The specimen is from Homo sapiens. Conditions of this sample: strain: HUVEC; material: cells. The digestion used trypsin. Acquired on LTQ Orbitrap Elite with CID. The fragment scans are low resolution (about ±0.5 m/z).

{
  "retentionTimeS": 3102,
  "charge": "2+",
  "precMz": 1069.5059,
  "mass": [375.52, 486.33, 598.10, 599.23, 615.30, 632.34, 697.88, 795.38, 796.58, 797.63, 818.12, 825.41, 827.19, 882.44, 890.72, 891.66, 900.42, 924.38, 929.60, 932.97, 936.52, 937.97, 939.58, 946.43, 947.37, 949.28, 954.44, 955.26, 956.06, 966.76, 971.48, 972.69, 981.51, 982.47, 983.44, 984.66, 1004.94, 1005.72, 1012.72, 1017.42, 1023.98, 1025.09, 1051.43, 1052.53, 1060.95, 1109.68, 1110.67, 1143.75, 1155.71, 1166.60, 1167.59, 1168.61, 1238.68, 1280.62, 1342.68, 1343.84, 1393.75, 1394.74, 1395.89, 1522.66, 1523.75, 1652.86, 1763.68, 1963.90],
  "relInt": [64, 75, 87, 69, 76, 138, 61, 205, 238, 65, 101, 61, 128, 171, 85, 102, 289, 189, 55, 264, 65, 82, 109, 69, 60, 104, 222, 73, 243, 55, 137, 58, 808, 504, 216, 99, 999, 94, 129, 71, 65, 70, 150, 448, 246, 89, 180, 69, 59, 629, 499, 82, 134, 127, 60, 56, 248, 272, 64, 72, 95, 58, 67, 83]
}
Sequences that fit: no peptide assigned
Observed mass: 2136.997 Da